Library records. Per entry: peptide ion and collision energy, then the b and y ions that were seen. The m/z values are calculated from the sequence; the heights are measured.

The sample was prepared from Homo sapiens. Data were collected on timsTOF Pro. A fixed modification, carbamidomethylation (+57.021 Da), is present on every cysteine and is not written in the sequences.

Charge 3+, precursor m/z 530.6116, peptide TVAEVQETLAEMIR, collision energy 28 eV
mz[962.498] = 100 = y8
mz[858.420] = 46 = b8
mz[833.455] = 29 = y7
mz[757.373] = 21 = b7
mz[732.407] = 62 = y6
mz[628.330] = 68 = b6
mz[619.323] = 95 = y5
mz[548.286] = 88 = y4
mz[500.271] = 8 = b5
mz[419.243] = 58 = y3
mz[401.203] = 98 = b4
mz[272.160] = 63 = b3

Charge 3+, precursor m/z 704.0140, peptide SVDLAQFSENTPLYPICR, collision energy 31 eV
mz[918.487] = 85 = y7
mz[904.954] = 45 = y15²⁺
mz[821.434] = 40 = y6
mz[708.350] = 48 = y5
mz[614.314] = 35 = b6
mz[545.286] = 90 = y4
mz[486.256] = 46 = b5
mz[459.747] = 52 = y7²⁺
mz[448.234] = 65 = y3
mz[415.219] = 100 = b4
mz[354.679] = 16 = y5²⁺
mz[302.135] = 43 = b3

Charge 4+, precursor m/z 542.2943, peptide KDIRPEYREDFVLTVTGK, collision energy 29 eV
mz[831.436] = 72 = b13²⁺
mz[827.428] = 53 = y14²⁺
mz[774.894] = 50 = b12²⁺
mz[739.410] = 31 = b6
mz[725.360] = 63 = b11²⁺
mz[651.826] = 73 = b10²⁺
mz[618.382] = 33 = y6
mz[513.314] = 70 = b4
mz[505.298] = 70 = y5
mz[404.250] = 48 = y4
mz[370.208] = 43 = b6²⁺
mz[305.182] = 100 = y3
mz[204.134] = 8 = y2

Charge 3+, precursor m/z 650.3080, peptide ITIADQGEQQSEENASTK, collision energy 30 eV
mz[1307.571] = 35 = y12
mz[1121.507] = 47 = y10
mz[993.448] = 34 = y9
mz[956.468] = 41 = b9
mz[918.416] = 100 = y17²⁺
mz[867.892] = 51 = y16²⁺
mz[865.390] = 91 = y8
mz[828.410] = 42 = b8
mz[811.350] = 8 = y15²⁺
mz[778.358] = 17 = y7
mz[718.318] = 87 = y13²⁺
mz[699.367] = 35 = b7
mz[649.315] = 88 = y6
mz[642.346] = 27 = b6
mz[561.257] = 16 = y10²⁺
mz[520.273] = 44 = y5
mz[514.287] = 55 = b5
mz[497.228] = 53 = y9²⁺
mz[433.199] = 81 = y8²⁺
mz[406.230] = 77 = y4
mz[399.260] = 39 = b4
mz[335.193] = 41 = y3
mz[328.223] = 29 = b3
mz[248.160] = 49 = y2

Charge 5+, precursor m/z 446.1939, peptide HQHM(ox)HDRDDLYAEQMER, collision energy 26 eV
mz[732.807] = 59 = b11²⁺
mz[687.278] = 42 = b5
mz[651.276] = 52 = b10²⁺
mz[594.734] = 100 = b9²⁺
mz[563.261] = 43 = y4
mz[435.202] = 57 = y3
mz[403.184] = 57 = b3
mz[304.162] = 75 = y2

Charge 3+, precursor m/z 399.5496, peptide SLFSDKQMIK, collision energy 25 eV
mz[849.450] = 78 = y7
mz[762.418] = 52 = y6
mz[647.391] = 56 = y5
mz[519.296] = 91 = y4
mz[498.763] = 100 = y8²⁺
mz[425.229] = 78 = y7²⁺
mz[391.237] = 50 = y3
mz[381.713] = 58 = y6²⁺

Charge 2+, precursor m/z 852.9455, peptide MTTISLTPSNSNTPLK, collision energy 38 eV
mz[1258.664] = 58 = y12
mz[1058.548] = 73 = y10
mz[957.500] = 40 = y9
mz[748.391] = 100 = b7
mz[659.372] = 27 = y6
mz[534.259] = 74 = b5
mz[334.143] = 63 = b3